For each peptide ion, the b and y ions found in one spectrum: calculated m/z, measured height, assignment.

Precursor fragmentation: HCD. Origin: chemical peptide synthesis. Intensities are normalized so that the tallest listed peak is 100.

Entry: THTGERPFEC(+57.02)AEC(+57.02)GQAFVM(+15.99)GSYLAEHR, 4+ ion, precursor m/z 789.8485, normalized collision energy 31
m/z 916.378 (I=100) (b16²⁺);
m/z 932.458 (I=82) (y8);
m/z 880.859 (I=73) (b15²⁺);
m/z 239.114 (I=56) (b2);
m/z 1079.494 (I=50) (y9);
m/z 708.304 (I=36) (b12²⁺);
m/z 625.342 (I=35) (y5);
m/z 512.258 (I=33) (y4);
m/z 816.830 (I=31) (b14²⁺);
m/z 312.178 (I=30) (y2);
m/z 788.319 (I=21) (b13²⁺);
m/z 989.912 (I=20) (b17²⁺);
m/z 589.785 (I=20) (y10²⁺);
m/z 1178.562 (I=19) (y10);
m/z 540.251 (I=18) (y9²⁺);
m/z 875.437 (I=10) (y7);
m/z 175.119 (I=10) (y1);
m/z 611.254 (I=10) (b16³⁺);
m/z 441.220 (I=9) (y3);
m/z 643.783 (I=7) (b11²⁺);
m/z 587.575 (I=7) (b15³⁺);
m/z 466.733 (I=6) (y8²⁺);
m/z 608.264 (I=6) (b10²⁺);
m/z 682.327 (I=6) (b6)

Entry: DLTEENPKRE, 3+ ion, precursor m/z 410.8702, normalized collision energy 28
m/z 501.746 (I=100) (y8²⁺);
m/z 451.222 (I=17) (y7²⁺);
m/z 529.309 (I=14) (y4);
m/z 386.701 (I=12) (y6²⁺);
m/z 229.118 (I=12) (b2);
m/z 772.395 (I=9) (y6);
m/z 643.352 (I=6) (y5);
m/z 322.180 (I=4) (y5²⁺);
m/z 304.162 (I=3) (y2);
m/z 265.158 (I=3) (y4²⁺);
m/z 148.060 (I=3) (y1);
m/z 558.288 (I=2) (y9²⁺);
m/z 542.275 (I=2) (b9²⁺);
m/z 432.257 (I=1) (y3);
m/z 901.437 (I=1) (y7);
m/z 330.166 (I=1) (b3);
m/z 464.225 (I=1) (b8²⁺)

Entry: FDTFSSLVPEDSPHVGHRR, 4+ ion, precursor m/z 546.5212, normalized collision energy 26
m/z 643.821 (I=100) (y11²⁺);
m/z 429.550 (I=47) (y11³⁺);
m/z 473.260 (I=10) (y8²⁺);
m/z 780.354 (I=7) (b14²⁺);
m/z 530.773 (I=6) (y9²⁺);
m/z 798.367 (I=6) (b7);
m/z 595.295 (I=5) (y10²⁺);
m/z 693.355 (I=4) (y12²⁺);
m/z 685.283 (I=2) (b6);
m/z 462.573 (I=1) (y12³⁺);
m/z 263.103 (I=1) (b2);
m/z 836.929 (I=1) (y15²⁺);
m/z 175.119 (I=1) (y1);
m/z 364.150 (I=1) (b3);
m/z 429.744 (I=1) (y7²⁺);
m/z 793.413 (I=1) (y14²⁺);
m/z 598.251 (I=1) (b5);
m/z 511.219 (I=1) (b4);
m/z 897.435 (I=1) (b8);
m/z 749.897 (I=1) (y13²⁺);
m/z 331.220 (I=1) (y2)

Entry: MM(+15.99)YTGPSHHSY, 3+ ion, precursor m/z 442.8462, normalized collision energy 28
m/z 443.196 (I=100) (y8²⁺);
m/z 524.728 (I=86) (y9²⁺);
m/z 784.337 (I=78) (y7);
m/z 392.672 (I=64) (y7²⁺);
m/z 364.162 (I=57) (y6²⁺);
m/z 885.385 (I=52) (y8);
m/z 630.263 (I=50) (y5);
m/z 598.245 (I=49) (y10²⁺);
m/z 406.172 (I=48) (y3);
m/z 182.081 (I=44) (y1);
m/z 269.113 (I=44) (y2);
m/z 279.083 (I=39) (b2);
m/z 727.316 (I=39) (y6);
m/z 543.231 (I=29) (y4);
m/z 600.216 (I=22) (b5);
m/z 442.146 (I=17) (b3);
m/z 573.229 (I=10) (b10²⁺);
m/z 529.713 (I=9) (b9²⁺);
m/z 272.119 (I=5) (y4²⁺);
m/z 461.183 (I=4) (b8²⁺);
m/z 1048.448 (I=4) (y9);
m/z 921.359 (I=3) (b8);
m/z 1058.418 (I=3) (b9);
m/z 315.635 (I=2) (y5²⁺)

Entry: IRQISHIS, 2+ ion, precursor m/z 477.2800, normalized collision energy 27
m/z 368.217 (I=100) (b6²⁺);
m/z 735.426 (I=60) (b6);
m/z 424.759 (I=31) (b7²⁺);
m/z 598.367 (I=18) (b5);
m/z 219.134 (I=12) (y2);
m/z 110.071 (I=10) (Imm-H);
m/z 511.335 (I=5) (b4);
m/z 356.193 (I=3) (y3);
m/z 443.225 (I=2) (y4);
m/z 270.192 (I=1) (b2);
m/z 684.367 (I=1) (y6);
m/z 398.251 (I=1) (b3);
m/z 420.738 (I=1) (y7²⁺);
m/z 556.309 (I=1) (y5);
m/z 299.687 (I=1) (b5²⁺)

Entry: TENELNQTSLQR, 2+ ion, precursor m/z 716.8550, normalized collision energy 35
m/z 846.443 (I=100) (y7);
m/z 959.527 (I=55) (y8);
m/z 604.341 (I=48) (y5);
m/z 732.400 (I=41) (y6);
m/z 231.098 (I=40) (b2);
m/z 1202.612 (I=34) (y10);
m/z 503.294 (I=30) (y4);
m/z 175.119 (I=25) (y1);
m/z 474.183 (I=20) (b4);
m/z 1088.569 (I=19) (y9);
m/z 345.140 (I=18) (b3);
m/z 303.178 (I=13) (y2);
m/z 416.262 (I=11) (y3);
m/z 587.267 (I=3) (b5)

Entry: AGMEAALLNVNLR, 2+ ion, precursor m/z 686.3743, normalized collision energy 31
m/z 728.441 (I=100) (y6);
m/z 912.562 (I=92) (y8);
m/z 841.525 (I=86) (y7);
m/z 983.600 (I=68) (y9);
m/z 615.357 (I=66) (y5);
m/z 1112.642 (I=22) (y10);
m/z 531.223 (I=21) (b6);
m/z 389.149 (I=18) (b4);
m/z 460.186 (I=16) (b5);
m/z 402.246 (I=15) (y3);
m/z 260.106 (I=14) (b3);
m/z 501.314 (I=14) (y4);
m/z 175.119 (I=11) (y1);
m/z 644.307 (I=11) (b7);
m/z 288.203 (I=4) (y2);
m/z 757.391 (I=3) (b8);
m/z 129.066 (I=1) (b2)

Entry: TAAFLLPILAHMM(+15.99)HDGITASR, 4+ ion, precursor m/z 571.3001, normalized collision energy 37
m/z 173.092 (I=100) (b2);
m/z 833.414 (I=56) (y15²⁺);
m/z 728.345 (I=40) (y13²⁺);
m/z 636.285 (I=31) (y11²⁺);
m/z 244.129 (I=31) (b3);
m/z 856.427 (I=28) (y8);
m/z 555.945 (I=24) (y15³⁺);
m/z 434.236 (I=22) (y4);
m/z 719.368 (I=22) (y7);
m/z 175.119 (I=17) (y1);
m/z 671.803 (I=15) (y12²⁺);
m/z 784.887 (I=15) (y14²⁺);
m/z 1134.503 (I=13) (y10);
m/z 1271.562 (I=12) (y11);
m/z 333.188 (I=10) (y3);
m/z 889.956 (I=9) (y16²⁺);
m/z 428.717 (I=9) (y8²⁺);
m/z 1003.463 (I=7) (y9);
m/z 946.498 (I=5) (y17²⁺);
m/z 567.755 (I=4) (y10²⁺)